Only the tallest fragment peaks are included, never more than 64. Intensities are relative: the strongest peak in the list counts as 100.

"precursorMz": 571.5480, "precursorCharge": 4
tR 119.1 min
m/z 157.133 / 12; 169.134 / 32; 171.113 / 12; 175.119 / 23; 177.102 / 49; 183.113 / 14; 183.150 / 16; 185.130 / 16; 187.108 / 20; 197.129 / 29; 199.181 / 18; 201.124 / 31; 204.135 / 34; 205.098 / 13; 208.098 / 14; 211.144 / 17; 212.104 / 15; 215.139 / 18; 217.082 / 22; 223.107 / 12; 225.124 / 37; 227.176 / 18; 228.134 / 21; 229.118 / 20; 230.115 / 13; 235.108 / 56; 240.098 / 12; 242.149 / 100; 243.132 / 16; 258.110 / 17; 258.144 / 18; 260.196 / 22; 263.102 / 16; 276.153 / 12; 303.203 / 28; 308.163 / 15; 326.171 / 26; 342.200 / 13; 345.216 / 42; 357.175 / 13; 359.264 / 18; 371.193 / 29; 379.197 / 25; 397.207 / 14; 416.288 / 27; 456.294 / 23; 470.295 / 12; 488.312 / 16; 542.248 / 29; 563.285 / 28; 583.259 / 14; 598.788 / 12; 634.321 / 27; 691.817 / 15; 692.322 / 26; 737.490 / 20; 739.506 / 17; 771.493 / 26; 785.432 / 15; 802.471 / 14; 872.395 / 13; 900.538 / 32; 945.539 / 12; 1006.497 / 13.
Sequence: DFNAK[Carboxymethyl]THPNIEGVSNLEVIK, probability 0.35
Neutral mass: 2282.163 Da
Matched peaks: 260.196 (y2), 359.264 (y3), 488.312 (y4), 802.471 (y7), 263.102 (b2), 872.395 (b7), 542.248 (b9++), 598.788 (b10++), 691.817 (b12++), 470.295 (y4-H2O), 785.432 (y7-NH3), 235.108 (a2), 692.322 (b12++ 13C)

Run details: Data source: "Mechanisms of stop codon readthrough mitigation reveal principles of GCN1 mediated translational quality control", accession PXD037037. Species in the dataset: Caenorhabditis elegans and Homo sapiens. Digested with trypsin. Instrument: Q Exactive HF (fragmentation by HCD).